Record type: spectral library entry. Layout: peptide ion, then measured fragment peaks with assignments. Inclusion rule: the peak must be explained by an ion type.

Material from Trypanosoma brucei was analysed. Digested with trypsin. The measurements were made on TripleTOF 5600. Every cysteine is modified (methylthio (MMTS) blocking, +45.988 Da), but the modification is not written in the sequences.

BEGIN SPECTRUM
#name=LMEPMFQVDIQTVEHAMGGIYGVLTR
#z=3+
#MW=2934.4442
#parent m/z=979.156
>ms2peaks
201.107	17.4 PM-CO internal,
217.137	41.3 a(2),
229.103	20.8 PM internal,
245.135	46.8 b(2),
374.172	42.6 b(3),
375.200	9.8 FQV internal,
376.174	12.1 PMF internal,
389.255	8.6 y(3),
504.228	27.6 PMFQ internal,
545.346	10.5 y(5),
603.293	21.9 PMFQV internal,
708.409	29.1 y(6),
718.322	17.2 PMFQVD internal,
749.348	23.5 b(6),
877.387	11.2 b(7),
878.508	17.2 y(8),
922.982	21.5 y(17)(2+),
935.526	36.4 y(9),
976.455	9.4 b(8),
1066.573	45.6 y(10),
1085.552	13.6 y(20)-NH3(2+),
1137.605	61.0 y(11),
1274.681	48.3 y(12),
1337.172	11.1 y(24)-H2O(2+),
1403.715	42.5 y(13),
1502.776	18.5 y(14),
1603.830	30.5 y(15),
1731.873	16.0 y(16),
2059.059	55.3 y(19),
2169.107	20.6 y(20)-H2O,
2187.122	52.3 y(20),
2334.189	59.0 y(21),
2465.229	17.9 y(22),
2562.283	100.0 y(23),
2691.321	32.1 y(24),
2935.448	78.2 parent
END SPECTRUM
Estimated confidence: 0.99

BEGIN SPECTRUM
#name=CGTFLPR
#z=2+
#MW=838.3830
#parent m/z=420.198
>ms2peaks
120.080	4.6 immonium F,
122.009	3.2 a(1),
175.117	4.1 y(1),
207.027	7.2 b(2),
221.130	3.8 TF-CO internal,
231.115	4.5 TF-H2O internal,
249.122	3.0 TF internal,
255.146	9.1 y(2)-NH3,
266.664	3.2 y(4)(2+),
272.174	39.5 y(2),
280.079	4.6 a(3),
290.063	3.7 b(3)-H2O,
308.074	16.6 b(3),
385.254	88.0 y(3),
427.147	3.2 a(4),
437.133	8.2 b(4)-H2O,
455.143	4.8 b(4),
532.321	100.0 y(4),
540.224	3.1 a(5),
550.209	4.5 b(5)-H2O,
568.221	3.7 b(5),
615.361	15.1 y(5)-H2O,
633.374	45.6 y(5),
672.385	12.2 y(6)-H2O,
690.393	23.8 y(6)
END SPECTRUM
Estimated confidence: 0.99